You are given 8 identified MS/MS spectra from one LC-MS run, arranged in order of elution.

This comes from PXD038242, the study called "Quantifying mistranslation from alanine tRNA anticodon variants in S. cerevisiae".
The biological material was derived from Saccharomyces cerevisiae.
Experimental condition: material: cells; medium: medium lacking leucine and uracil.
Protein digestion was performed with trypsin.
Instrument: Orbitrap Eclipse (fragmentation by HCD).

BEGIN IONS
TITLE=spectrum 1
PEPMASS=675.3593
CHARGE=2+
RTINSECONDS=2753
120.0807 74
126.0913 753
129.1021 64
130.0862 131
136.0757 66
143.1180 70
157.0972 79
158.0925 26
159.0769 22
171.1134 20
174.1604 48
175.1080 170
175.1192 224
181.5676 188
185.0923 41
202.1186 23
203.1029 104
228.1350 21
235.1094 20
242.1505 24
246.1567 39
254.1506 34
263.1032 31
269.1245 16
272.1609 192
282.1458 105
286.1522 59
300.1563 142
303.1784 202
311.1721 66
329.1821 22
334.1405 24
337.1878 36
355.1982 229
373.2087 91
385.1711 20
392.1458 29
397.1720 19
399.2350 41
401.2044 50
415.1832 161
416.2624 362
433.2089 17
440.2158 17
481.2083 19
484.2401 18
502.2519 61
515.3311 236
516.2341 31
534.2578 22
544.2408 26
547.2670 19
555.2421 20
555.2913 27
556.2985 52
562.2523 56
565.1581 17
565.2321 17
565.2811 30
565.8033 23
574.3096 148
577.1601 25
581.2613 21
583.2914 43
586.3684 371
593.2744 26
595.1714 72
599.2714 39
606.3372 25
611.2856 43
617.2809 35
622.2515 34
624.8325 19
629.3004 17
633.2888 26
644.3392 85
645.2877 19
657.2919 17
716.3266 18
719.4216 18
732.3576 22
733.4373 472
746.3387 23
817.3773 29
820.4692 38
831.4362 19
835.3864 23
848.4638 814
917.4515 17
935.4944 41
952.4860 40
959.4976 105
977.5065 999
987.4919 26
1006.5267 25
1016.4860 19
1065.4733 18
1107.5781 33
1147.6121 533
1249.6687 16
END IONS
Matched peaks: y1+ = 175.1192 | y2+ = 303.1784 | y3+ = 416.2624 | y4+ = 515.3311 | y5+ = 586.3684 | y6+ = 733.4373 | y7+ = 848.4638 | y8+ = 977.5065 | y9+ = 1147.6121 | y9++ = 574.3096 | y10++ = 624.8325 | b2+ = 203.1029 | b3+ = 373.2087 | b4+ = 502.2519 | b5+ = 617.2809 | b7+ = 835.3864 | y1-NH3+ = 158.0925 | y2-NH3+ = 286.1522 | y3-NH3+ = 399.2350 | y7-NH3+ = 831.4362 | y8-H2O+ = 959.4976 | b2-H2O+ = 185.0923 | b3-H2O+ = 355.1982 | b4-H2O+ = 484.2401 | b5-H2O+ = 599.2714 | b6-H2O+ = 746.3387 | b7-H2O+ = 817.3773 | a2+ = 175.1080 | internal-AV = 171.1134 | internal-DF-CO = 235.1094 | internal-IQ = 242.1505 | internal-TK[Acetyl]-H2O = 254.1506 | internal-DF = 263.1032 | internal-TK[Acetyl] = 272.1609 | internal-K[Acetyl]E-H2O = 282.1458 | internal-K[Acetyl]E = 300.1563 | internal-DFA = 334.1405 | internal-EDF = 392.1458 | internal-K[Acetyl]ED-H2O = 397.1720 | internal-TK[Acetyl]E = 401.2044 | internal-K[Acetyl]ED = 415.1832 | internal-DFAV = 433.2089 | internal-TK[Acetyl]ED = 516.2341 | internal-K[Acetyl]EDF = 562.2523 | imm(F) = 120.0807 | imm(K(ac)-NH3) = 126.0913 | imm(K(ac)) = 143.1180
Putative peptide: TTK[Acetyl]EDFAVIQR
Conf.: high
Molecular formula: C59H96N16O20 | Calculated mass: 1348.6987 Da | Precursor mass error: +4.0 ppm | Share of listed intensity explained: 79% | Species: Saccharomyces cerevisiae

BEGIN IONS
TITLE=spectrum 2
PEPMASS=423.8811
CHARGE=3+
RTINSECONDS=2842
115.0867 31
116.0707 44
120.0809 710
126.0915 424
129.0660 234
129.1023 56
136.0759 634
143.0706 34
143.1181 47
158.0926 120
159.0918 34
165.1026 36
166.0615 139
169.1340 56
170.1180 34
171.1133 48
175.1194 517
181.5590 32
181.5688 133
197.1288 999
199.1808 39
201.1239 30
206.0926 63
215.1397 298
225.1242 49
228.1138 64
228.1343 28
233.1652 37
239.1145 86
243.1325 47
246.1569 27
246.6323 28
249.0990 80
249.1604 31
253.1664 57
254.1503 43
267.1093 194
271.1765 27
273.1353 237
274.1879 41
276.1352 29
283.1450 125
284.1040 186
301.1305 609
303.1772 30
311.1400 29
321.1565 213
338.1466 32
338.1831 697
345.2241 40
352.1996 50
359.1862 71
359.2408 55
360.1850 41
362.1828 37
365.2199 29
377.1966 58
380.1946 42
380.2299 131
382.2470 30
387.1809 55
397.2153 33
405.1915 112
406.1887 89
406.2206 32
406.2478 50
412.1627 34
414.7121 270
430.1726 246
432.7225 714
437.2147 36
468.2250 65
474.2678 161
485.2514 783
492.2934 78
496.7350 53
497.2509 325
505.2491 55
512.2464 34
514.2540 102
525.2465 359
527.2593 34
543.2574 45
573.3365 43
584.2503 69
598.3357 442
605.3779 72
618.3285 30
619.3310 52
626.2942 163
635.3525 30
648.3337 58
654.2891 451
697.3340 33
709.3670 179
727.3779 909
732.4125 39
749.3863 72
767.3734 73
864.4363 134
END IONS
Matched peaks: y1+ = 175.1194 | y2+ = 338.1831 | y3+ = 485.2514 | y4+ = 598.3357 | y5+ = 727.3779 | y6+ = 864.4363 | y6++ = 432.7225 | y7++ = 514.2540 | b2+ = 243.1325 | b4+ = 543.2574 | y1-NH3+ = 158.0926 | y2-NH3+ = 321.1565 | y3-NH3+ = 468.2250 | y5-H2O+ = 709.3670 | y7-H2O++ = 505.2491 | b2-H2O+ = 225.1242 | b4-H2O+ = 525.2465 | b5-H2O+ = 654.2891 | b6-H2O+ = 767.3734 | a2+ = 215.1397 | internal-HE-CO = 239.1145 | internal-HE-H2O = 249.0990 | internal-HE = 267.1093 | internal-YH-CO = 273.1353 | internal-FY-CO = 283.1450 | internal-YH = 301.1305 | internal-FY = 311.1400 | internal-HEL-H2O = 362.1828 | internal-HEL = 380.1946 | internal-YHE-H2O = 412.1627 | internal-YHE = 430.1726 | internal-HELF = 527.2593 | imm(F) = 120.0809 | imm(Y) = 136.0759
Putative peptide: EIYHELFYR
Conf.: high
Molecular formula: C61H84N14O16 | Calculated mass: 1268.6190 Da | Precursor mass error: +2.0 ppm | Share of listed intensity explained: 62% | Species: Saccharomyces cerevisiae

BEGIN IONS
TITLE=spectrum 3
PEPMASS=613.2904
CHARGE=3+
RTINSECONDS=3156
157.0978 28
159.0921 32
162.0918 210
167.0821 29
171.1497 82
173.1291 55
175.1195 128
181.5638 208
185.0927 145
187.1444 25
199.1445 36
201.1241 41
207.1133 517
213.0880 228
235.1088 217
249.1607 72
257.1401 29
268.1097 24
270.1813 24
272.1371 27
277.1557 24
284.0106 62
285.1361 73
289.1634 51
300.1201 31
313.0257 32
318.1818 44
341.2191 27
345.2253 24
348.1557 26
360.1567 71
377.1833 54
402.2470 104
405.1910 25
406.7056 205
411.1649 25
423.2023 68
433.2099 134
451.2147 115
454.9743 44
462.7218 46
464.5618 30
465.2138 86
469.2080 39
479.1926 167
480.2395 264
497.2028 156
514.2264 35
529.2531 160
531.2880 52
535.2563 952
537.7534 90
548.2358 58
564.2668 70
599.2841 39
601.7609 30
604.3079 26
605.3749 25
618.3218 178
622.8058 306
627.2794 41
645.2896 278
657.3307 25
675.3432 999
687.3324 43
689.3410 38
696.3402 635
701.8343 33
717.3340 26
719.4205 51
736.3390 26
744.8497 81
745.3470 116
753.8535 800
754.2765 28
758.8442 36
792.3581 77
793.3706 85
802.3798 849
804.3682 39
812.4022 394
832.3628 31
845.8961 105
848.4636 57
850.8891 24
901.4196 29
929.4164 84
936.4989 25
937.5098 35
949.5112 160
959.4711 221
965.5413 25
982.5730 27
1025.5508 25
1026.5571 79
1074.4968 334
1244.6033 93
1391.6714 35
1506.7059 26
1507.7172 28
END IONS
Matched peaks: y1+ = 175.1195 | y2+ = 289.1634 | y3+ = 402.2470 | y4+ = 531.2880 | y5+ = 618.3218 | y6+ = 675.3432 | y7+ = 812.4022 | y7++ = 406.7056 | y8+ = 959.4711 | y8++ = 480.2395 | y9+ = 1074.4968 | y9++ = 537.7534 | y10+ = 1244.6033 | y10++ = 622.8058 | y11+ = 1391.6714 | y11++ = 696.3402 | y12+ = 1506.7059 | y12++ = 753.8535 | y13++ = 802.3798 | y13+++ = 535.2563 | y14++ = 845.8961 | y14+++ = 564.2668 | b2+ = 235.1088 | y2-NH3+ = 272.1371 | y4-H2O++ = 257.1401 | y6-H2O+ = 657.3307 | y11-H2O++ = 687.3324 | y12-H2O++ = 744.8497 | y12-NH3++ = 745.3470 | y13-H2O++ = 793.3706 | b11-H2O++ = 645.2896 | a2+ = 207.1133 | internal-SP-CO = 157.0978 | internal-SP-H2O = 167.0821 | internal-SP = 185.0927 | internal-PD = 213.0880 | internal-FH = 285.1361 | internal-SPD = 300.1201 | internal-FK[Acetyl] = 318.1818 | internal-PDF = 360.1567 | internal-HGSE = 411.1649 | internal-DFK[Acetyl] = 433.2099 | internal-DFK[Acetyl]D = 548.2358 | internal-PDFK[Acetyl]DF = 792.3581 | y12+ isotope = 1507.7172
Putative peptide: FSPDFK[Acetyl]DFHGSEINR
Conf.: high
Molecular formula: C83H116N22O26 | Calculated mass: 1836.8431 Da | Precursor mass error: +3.4 ppm | Share of listed intensity explained: 75% | Species: Saccharomyces cerevisiae

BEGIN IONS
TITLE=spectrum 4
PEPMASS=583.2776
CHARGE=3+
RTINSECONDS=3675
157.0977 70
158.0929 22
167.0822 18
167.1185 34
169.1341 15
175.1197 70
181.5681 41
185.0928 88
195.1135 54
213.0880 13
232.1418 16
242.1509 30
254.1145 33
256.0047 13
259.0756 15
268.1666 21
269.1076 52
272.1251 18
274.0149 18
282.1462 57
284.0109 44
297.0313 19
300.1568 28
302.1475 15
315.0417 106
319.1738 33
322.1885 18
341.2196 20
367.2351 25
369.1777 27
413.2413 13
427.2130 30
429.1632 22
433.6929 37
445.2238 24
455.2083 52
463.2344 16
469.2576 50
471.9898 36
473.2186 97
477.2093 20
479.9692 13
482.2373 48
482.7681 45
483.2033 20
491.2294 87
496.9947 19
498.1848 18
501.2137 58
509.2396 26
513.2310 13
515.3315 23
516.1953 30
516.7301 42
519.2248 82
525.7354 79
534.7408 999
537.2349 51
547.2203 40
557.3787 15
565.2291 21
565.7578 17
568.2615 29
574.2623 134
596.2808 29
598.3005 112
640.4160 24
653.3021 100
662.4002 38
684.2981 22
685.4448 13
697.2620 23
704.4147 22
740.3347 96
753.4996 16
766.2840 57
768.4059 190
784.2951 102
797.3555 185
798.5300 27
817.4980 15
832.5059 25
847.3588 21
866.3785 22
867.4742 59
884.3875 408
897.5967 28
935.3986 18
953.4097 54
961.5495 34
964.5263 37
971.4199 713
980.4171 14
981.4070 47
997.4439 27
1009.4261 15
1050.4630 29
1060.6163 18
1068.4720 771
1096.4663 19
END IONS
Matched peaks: y1+ = 175.1197 | y2+ = 322.1885 | y3+ = 469.2576 | y4+ = 598.3005 | y5+ = 768.4059 | y6+ = 867.4742 | y7+ = 964.5263 | y7++ = 482.7681 | b2+ = 269.1076 | b6+ = 697.2620 | b7+ = 784.2951 | b9+ = 980.4171 | y1-NH3+ = 158.0929 | b7-H2O+ = 766.2840
Putative peptide: MHPDTDSPVK[Acetyl]EFFR
Conf.: fairly high
Molecular formula: C78H114N20O24S | Calculated mass: 1746.8036 Da | Precursor mass error: +4.2 ppm | Share of listed intensity explained: 13%

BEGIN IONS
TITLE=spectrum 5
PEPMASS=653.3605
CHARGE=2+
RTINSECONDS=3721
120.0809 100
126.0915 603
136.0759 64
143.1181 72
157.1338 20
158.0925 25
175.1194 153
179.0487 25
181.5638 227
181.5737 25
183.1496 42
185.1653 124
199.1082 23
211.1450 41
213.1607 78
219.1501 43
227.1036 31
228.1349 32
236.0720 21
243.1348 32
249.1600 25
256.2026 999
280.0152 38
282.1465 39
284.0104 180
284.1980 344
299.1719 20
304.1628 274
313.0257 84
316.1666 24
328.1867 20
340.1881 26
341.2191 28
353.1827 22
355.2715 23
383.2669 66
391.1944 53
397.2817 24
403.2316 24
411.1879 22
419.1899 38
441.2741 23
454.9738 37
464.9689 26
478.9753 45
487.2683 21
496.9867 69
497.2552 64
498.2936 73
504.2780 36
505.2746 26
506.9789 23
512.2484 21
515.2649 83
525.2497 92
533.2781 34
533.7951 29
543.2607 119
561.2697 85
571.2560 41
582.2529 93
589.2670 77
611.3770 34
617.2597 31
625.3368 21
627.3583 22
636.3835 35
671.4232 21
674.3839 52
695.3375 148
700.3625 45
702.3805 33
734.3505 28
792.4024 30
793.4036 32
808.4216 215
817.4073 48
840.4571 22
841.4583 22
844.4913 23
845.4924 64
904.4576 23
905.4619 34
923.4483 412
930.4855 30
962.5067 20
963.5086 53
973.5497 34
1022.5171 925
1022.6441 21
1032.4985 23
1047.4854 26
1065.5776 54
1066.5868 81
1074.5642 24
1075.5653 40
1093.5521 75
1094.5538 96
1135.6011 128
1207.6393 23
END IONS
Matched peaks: y1+ = 175.1194 | y2+ = 304.1628 | y3+ = 419.1899 | y4+ = 582.2529 | y5+ = 695.3375 | y6+ = 808.4216 | y7+ = 923.4483 | y8+ = 1022.5171 | y9+ = 1135.6011 | b2+ = 284.1980 | b3+ = 383.2669 | b4+ = 498.2936 | b5+ = 611.3770 | y1-NH3+ = 158.0925 | a1+ = 143.1181 | a2+ = 256.2026 | a3+ = 355.2715 | internal-IV-CO = 185.1653 | internal-IV = 213.1607 | internal-IVD = 328.1867 | internal-IVDL = 441.2741 | imm(K(ac)-NH3) = 126.0915 | imm(Y) = 136.0759
Putative peptide: K[Acetyl]IVDLIYDER
Conf.: high
Molecular formula: C59H96N14O19 | Calculated mass: 1304.6976 Da | Precursor mass error: +6.8 ppm | Share of listed intensity explained: 59% | Species: Saccharomyces cerevisiae

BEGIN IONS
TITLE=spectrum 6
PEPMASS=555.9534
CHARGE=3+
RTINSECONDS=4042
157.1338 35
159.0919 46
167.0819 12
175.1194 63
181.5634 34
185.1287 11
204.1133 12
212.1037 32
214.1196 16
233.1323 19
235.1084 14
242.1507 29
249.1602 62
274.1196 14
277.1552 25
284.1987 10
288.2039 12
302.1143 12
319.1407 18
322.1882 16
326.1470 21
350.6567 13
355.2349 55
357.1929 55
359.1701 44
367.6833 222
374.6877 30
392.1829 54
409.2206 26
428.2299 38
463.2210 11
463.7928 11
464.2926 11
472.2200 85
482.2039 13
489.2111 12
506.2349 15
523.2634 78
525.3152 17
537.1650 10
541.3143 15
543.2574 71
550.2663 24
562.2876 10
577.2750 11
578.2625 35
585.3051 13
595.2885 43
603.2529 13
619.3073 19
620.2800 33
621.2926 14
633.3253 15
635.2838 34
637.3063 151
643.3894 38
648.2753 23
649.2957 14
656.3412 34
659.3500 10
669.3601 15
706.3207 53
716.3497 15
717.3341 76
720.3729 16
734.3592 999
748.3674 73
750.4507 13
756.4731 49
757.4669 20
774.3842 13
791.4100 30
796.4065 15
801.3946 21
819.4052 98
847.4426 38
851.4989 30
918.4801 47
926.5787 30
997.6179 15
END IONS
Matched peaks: y1+ = 175.1194 | y2+ = 322.1882 | y3+ = 409.2206 | y4+ = 523.2634 | y5+ = 637.3063 | y6+ = 734.3592 | y6++ = 367.6833 | y7+ = 847.4426 | y8+ = 918.4801 | b2+ = 277.1552 | b3+ = 392.1829 | b4+ = 578.2625 | b5+ = 748.3674 | b5++ = 374.6877 | b6+ = 819.4052 | y4-NH3+ = 506.2349 | y5-NH3+ = 620.2800 | y6-H2O+ = 716.3497 | y6-NH3+ = 717.3341 | y6-NH3++ = 359.1701 | b6-H2O+ = 801.3946 | a2+ = 249.1602 | a4+ = 550.2663 | a5+ = 720.3729 | a6+ = 791.4100 | internal-AI-CO = 157.1338 | internal-AI = 185.1287 | internal-PN = 212.1037 | internal-SF = 235.1084 | internal-K[Acetyl]A = 242.1507 | internal-DW-CO = 274.1196 | internal-DW = 302.1143 | internal-PNN = 326.1470 | internal-K[Acetyl]AI = 355.2349 | internal-WK[Acetyl] = 357.1929 | internal-WK[Acetyl]A = 428.2299 | internal-DWK[Acetyl] = 472.2200 | internal-WK[Acetyl]AI = 541.3143 | internal-DWK[Acetyl]A = 543.2574 | internal-YDWK[Acetyl] = 635.2838 | imm(W) = 159.0919
Putative peptide: LYDWK[Acetyl]AIPNNSFR
Conf.: high
Molecular formula: C78H112N20O21 | Calculated mass: 1664.8311 Da | Precursor mass error: +4.4 ppm | Share of listed intensity explained: 79% | Species: Saccharomyces cerevisiae

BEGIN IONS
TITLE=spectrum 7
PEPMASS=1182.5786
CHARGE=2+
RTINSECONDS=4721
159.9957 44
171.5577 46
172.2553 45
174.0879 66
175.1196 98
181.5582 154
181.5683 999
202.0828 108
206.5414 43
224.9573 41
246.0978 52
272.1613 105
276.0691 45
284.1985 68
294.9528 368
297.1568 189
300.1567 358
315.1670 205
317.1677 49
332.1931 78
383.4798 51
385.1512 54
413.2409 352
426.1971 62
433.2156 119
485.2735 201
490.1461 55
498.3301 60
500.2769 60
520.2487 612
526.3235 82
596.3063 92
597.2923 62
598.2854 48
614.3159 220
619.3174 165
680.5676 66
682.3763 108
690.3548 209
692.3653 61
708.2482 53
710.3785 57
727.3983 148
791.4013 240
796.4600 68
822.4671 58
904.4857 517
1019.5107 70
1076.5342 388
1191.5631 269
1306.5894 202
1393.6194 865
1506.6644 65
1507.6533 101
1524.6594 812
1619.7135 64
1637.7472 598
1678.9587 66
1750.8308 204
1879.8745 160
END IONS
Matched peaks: y1+ = 175.1196 | y4+ = 433.2156 | y5+ = 520.2487 | y6+ = 619.3174 | y7+ = 690.3548 | y8+ = 791.4013 | y9+ = 904.4857 | y10+ = 1019.5107 | y11+ = 1076.5342 | y12+ = 1191.5631 | y13+ = 1306.5894 | y14+ = 1393.6194 | y15+ = 1524.6594 | y16+ = 1637.7472 | y17+ = 1750.8308 | y18+ = 1879.8745 | b2+ = 202.0828 | b3+ = 315.1670 | b4+ = 485.2735 | b5+ = 614.3159 | b6+ = 727.3983 | y15-H2O+ = 1506.6644 | b3-H2O+ = 297.1568 | b5-H2O+ = 596.3063 | b5-NH3+ = 597.2923 | b6-NH3+ = 710.3785 | b7-H2O+ = 822.4671 | a2+ = 174.0879 | internal-TAV = 272.1613 | internal-IK[Acetyl] = 284.1985 | internal-K[Acetyl]E = 300.1567 | internal-IK[Acetyl]E = 413.2409 | internal-IK[Acetyl]EL = 526.3235
Putative peptide: NSIK[Acetyl]ELLMSDDGDITAVSSGNR
Conf.: high
Molecular formula: C96H162N28O39S | Calculated mass: 2363.1275 Da | Precursor mass error: +6.4 ppm | Share of listed intensity explained: 73% | Species: Saccharomyces cerevisiae

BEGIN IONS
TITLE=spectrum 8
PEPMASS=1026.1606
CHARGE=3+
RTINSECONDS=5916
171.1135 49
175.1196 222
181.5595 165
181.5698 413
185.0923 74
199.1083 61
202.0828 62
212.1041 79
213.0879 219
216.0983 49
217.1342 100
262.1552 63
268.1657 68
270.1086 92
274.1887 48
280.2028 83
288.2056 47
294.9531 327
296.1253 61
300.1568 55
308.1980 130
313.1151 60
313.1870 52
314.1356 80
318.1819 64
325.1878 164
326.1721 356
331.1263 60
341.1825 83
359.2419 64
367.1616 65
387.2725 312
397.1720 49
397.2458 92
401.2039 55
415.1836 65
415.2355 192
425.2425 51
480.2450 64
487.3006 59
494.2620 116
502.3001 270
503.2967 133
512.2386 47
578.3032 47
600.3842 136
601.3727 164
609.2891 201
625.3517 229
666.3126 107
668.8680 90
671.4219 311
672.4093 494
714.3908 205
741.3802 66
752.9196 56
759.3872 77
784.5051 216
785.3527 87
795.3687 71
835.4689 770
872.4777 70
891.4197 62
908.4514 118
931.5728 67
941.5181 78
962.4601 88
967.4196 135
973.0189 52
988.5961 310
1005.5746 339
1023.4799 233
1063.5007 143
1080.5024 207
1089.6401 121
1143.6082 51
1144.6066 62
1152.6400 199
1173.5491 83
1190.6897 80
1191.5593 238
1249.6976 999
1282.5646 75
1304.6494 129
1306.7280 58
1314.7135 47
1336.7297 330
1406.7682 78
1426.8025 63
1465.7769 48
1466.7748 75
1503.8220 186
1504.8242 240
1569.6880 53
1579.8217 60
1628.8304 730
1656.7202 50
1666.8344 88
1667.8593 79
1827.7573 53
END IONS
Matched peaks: y1+ = 175.1196 | y2+ = 274.1887 | y3+ = 387.2725 | y4+ = 502.3001 | y5+ = 601.3727 | y6+ = 672.4093 | y7+ = 835.4689 | y8+ = 1005.5746 | y8++ = 503.2967 | y9+ = 1152.6400 | y10+ = 1249.6976 | y10++ = 625.3517 | y11+ = 1336.7297 | y11++ = 668.8680 | y12+ = 1465.7769 | y13+ = 1579.8217 | y14+ = 1666.8344 | b3+ = 270.1086 | b4+ = 367.1616 | b5+ = 480.2450 | b7+ = 666.3126 | b9+ = 967.4196 | b10+ = 1080.5024 | b12+ = 1282.5646 | b17+ = 1827.7573 | internal-PIG = 268.1657 | internal-ESP-H2O = 296.1253 | internal-IGE = 300.1568 | internal-PPI = 308.1980 | internal-DSQ-H2O = 313.1151 | internal-ESP = 314.1356 | internal-DSQ = 331.1263 | internal-IGED = 415.1836 | internal-PFK[Acetyl] = 415.2355 | internal-PPIGE = 494.2620 | internal-PIGED = 512.2386 | internal-PFK[Acetyl]Y = 578.3032 | internal-PPIGED = 609.2891 | y12+ isotope = 1466.7748
Putative peptide: GDPPIGEDWLDSQSNESPFK[Acetyl]YAVDLVR
Conf.: high
Molecular formula: C137H202N34O47 | Calculated mass: 3075.4462 Da | Precursor mass error: +4.5 ppm | Share of listed intensity explained: 47% | Species: Saccharomyces cerevisiae